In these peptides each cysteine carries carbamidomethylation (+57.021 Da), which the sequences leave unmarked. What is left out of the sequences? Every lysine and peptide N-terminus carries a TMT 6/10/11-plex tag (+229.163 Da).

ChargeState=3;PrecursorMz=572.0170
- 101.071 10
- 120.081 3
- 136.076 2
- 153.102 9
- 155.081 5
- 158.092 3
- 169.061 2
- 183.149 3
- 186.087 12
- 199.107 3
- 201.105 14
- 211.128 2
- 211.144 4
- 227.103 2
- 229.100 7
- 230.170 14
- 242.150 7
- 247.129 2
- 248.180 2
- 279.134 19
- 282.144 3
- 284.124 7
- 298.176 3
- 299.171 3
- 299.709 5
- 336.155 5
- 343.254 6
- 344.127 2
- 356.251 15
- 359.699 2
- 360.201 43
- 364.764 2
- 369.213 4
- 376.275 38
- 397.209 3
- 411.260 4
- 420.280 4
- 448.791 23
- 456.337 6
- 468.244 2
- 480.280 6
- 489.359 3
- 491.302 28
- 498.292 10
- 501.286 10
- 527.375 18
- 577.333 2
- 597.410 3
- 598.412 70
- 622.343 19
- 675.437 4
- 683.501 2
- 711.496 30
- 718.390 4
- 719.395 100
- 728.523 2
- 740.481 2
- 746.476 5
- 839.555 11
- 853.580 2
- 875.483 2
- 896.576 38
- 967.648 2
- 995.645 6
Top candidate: LLAALQGVPMDK - 99%
Modifications: only the fixed ones
Elemental formula: C72[13C]8H138N16[15N]2O20S
Intensity explained: 72%
Cleavages seen: 11 of 11
Observed mass: 1713.029 Da
Interpreted peaks:
376.28,y1
491.30,y2
622.34,y3
719.40,y4
360.20,y4 2+
875.48,y6
343.25,b1
456.34,b2
527.38,b3
598.41,b4
711.50,b5
839.56,b6
896.58,b7
995.65,b8
683.50,a5
967.65,a8
158.09,internal QG-CO
186.09,internal QG
201.11,internal PM-CO
229.10,internal PM
242.15,internal LQ
299.17,internal LQG
344.13,internal PMD
101.07,immonium Q
230.17,tag ion

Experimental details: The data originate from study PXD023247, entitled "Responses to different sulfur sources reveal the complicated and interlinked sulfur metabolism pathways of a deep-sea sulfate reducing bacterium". The sample was obtained from Oceanidesulfovibrio marinus. Experimental condition: run type: fraction series; strain: CS1; material: cells. The digest was prepared with trypsin. Setup: Q Exactive Plus, HCD.